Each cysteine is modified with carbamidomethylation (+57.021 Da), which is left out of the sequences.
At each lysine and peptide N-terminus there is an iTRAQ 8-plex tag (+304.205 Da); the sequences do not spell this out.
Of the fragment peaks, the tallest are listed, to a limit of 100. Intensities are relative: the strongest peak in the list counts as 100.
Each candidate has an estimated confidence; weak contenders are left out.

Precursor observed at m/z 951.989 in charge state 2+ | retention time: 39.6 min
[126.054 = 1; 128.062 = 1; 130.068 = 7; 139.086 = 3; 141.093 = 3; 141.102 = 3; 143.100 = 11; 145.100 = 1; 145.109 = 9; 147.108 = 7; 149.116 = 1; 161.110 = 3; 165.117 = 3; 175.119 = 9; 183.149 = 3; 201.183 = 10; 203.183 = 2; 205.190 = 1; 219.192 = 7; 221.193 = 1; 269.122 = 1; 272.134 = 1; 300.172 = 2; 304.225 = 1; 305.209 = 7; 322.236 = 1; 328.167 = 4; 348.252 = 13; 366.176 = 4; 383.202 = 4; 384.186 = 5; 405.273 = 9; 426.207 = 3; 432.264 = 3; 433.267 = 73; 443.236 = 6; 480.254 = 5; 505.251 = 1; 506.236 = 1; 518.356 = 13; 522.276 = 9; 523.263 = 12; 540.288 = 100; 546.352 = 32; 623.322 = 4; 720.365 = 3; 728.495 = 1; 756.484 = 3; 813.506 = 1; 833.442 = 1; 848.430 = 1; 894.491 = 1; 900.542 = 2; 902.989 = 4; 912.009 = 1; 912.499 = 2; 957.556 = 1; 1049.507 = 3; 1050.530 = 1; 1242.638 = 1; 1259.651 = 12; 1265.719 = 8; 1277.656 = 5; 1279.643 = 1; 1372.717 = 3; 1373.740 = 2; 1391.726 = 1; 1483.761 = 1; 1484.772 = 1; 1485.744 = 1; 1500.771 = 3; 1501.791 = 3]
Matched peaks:
540.29	y(5)
433.27	b(1)
546.35	b(2)
518.36	a(2)
1259.65	y(14)-H3PO4
523.26	y(5)-NH3
175.12	y(1)
405.27	a(1)
1265.72	b(11)-H3PO4
305.21	whole tag
443.24	y(4)
902.99	precursor-H3PO4 2+
623.32	y(6)-H3PO4
366.18	int. PPGN
1049.51	y(12)-H3PO4
1372.72	y(15)-H3PO4
756.48	b(4)
426.21	y(4)-NH3
900.54	b(6)
269.12	int. PGN
272.13	y(2)-NH3
848.43	y(9)-H3PO4
957.56	b(7)
728.50	a(4)
813.51	b(5)
Peptide: QLPLGSGPAGT[Phospho]PPGNR (confidence 99%)
Mods: phosphorylation on T11 | Molecular formula: C72[13C]7H132N24[15N]O27P | Theoretical neutral mass: 1901.9667 Da | Intensity explained: 66% | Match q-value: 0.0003 | Precursor neutral mass: 1901.963 Da

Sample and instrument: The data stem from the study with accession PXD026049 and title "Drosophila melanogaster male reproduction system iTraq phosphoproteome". This one is from Drosophila melanogaster. Sample details: material: male reproductive system (testis, accessory gland, ejaculatory duct, ejaculatory bulb); extract: TiO2 phosphopeptide enrichment; mixed conditions: Wolbachia wMel-infected and uninfected males, 3 replicates each. Proteins were cut into peptides with trypsin. Mass spectrometer Q Exactive HF, fragmentation HCD.